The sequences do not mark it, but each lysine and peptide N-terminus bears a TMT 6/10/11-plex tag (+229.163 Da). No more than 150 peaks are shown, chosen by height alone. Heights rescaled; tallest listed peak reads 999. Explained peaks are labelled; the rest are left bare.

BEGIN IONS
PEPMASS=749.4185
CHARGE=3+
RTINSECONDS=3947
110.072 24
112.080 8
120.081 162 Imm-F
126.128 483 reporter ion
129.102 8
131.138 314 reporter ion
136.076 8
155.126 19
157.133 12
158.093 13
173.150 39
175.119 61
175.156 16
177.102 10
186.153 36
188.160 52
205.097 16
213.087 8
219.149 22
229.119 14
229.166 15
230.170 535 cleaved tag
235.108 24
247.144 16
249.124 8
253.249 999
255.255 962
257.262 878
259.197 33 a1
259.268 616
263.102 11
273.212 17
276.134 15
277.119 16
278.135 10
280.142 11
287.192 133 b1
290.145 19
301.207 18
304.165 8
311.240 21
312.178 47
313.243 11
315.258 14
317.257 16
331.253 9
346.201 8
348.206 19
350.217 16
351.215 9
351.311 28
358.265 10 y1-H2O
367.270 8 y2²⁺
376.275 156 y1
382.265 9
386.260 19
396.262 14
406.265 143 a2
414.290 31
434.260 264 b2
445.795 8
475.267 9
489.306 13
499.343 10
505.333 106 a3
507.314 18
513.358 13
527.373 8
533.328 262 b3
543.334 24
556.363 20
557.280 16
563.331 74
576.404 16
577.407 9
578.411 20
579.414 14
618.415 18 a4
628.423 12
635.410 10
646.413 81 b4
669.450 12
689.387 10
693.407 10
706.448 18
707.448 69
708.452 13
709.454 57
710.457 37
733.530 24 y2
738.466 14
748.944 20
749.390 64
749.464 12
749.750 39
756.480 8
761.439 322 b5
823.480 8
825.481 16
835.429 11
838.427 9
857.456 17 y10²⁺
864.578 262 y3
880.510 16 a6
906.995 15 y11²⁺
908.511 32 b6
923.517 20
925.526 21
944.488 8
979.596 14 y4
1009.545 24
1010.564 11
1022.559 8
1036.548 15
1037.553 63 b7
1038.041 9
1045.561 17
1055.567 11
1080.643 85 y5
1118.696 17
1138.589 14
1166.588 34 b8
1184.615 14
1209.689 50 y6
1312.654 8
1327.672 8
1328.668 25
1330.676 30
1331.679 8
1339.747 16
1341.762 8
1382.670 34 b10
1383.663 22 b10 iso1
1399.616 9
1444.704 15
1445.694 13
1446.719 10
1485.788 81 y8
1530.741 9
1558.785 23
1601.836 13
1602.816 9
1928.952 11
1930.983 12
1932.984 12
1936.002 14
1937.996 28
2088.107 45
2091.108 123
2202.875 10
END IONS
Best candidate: GFVIDFEETDMKK
How sure: 0.99
Share of listed intensity explained: 40%; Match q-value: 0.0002; From protein: Oil body-associated protein 2A (KIW84_015179, A0A9D5BQ22); Residues: 229-241; Precursor neutral mass: 2245.234 Da

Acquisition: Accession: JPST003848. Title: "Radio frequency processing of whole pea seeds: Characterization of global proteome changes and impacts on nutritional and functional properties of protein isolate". Organism: Lathyrus oleraceus subsp. oleraceus. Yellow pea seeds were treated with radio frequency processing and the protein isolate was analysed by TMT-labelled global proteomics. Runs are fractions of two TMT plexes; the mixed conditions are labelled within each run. The sample: material: seed protein isolate. Protein digestion was performed with trypsin. Data were collected on Q Exactive.